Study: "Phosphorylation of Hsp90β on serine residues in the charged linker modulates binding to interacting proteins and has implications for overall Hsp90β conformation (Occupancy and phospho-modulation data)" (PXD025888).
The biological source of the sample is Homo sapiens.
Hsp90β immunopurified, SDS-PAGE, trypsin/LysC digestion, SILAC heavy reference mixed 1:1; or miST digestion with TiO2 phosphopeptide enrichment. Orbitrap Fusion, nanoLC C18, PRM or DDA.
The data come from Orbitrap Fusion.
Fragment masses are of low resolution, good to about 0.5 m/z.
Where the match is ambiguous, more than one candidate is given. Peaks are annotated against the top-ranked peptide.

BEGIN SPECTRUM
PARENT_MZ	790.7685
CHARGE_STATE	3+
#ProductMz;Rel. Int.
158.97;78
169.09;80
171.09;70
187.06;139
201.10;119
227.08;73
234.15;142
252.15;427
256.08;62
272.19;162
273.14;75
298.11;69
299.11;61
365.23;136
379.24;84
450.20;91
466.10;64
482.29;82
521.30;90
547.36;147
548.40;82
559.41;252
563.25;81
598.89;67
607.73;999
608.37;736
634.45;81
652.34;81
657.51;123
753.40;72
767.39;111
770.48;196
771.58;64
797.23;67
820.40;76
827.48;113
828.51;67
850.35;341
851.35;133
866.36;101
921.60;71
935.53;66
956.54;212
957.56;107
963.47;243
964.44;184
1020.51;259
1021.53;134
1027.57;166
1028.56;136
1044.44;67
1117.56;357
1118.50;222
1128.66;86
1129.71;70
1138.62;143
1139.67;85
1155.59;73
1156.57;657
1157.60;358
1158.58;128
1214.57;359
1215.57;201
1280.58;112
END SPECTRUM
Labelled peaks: 252.15 [y2 +PK[Label:13C(6)15N(2)]], 365.23 [y3 +L], 652.34 [y6 +ATD], 767.39 [y7 +D], 866.36 [y8 +V], 963.47 [y9 +P], 482.29 [y9 2+], 1020.51 [y10 +G], 1117.56 [y11 +P], 559.41 [y11 2+], 1214.57 [y12 +P], 607.73 [y12 2+], 234.15 [b2 +K[Label:13C(6)15N(2)]P], 657.51 [b7], 770.48 [b8 +L], 827.48 [b9 +G], 956.54 [b10 +E], 1027.57 [b11 +A], 1156.57 [b12 +E], 563.25 [y5-H2O], 598.89 [y12-H2O 2+], 1138.62 [b12-H2O], 771.58 [b8 M+1], 828.51 [b9 M+1], 957.56 [b10 M+1], 964.44 [y9 M+1], 1021.53 [y10 M+1], 1028.56 [b11 M+1], 1118.50 [y11 M+1], 1139.67 [b12-H2O M+1], 1157.60 [b12 M+1], 1215.57 [y12 M+1]
Assignment: K[Label:13C(6)15N(2)]PPLAAALGEAEPPGPVDATDLPK[Label:13C(6)15N(2)]
Confidence: 99%
Could also be: nothing close
Modified residues: a heavy SILAC label on K1 and a heavy SILAC label on K24 | Formula: C94[13C]12H172N22[15N]4O34 | Error: +1.0 ppm | Share of listed intensity explained: 65% | Organism: Homo sapiens | Measured neutral mass: 2369.284 Da | Order taken from the database: K1-P2, P3-A7, A19-D21, P23-K24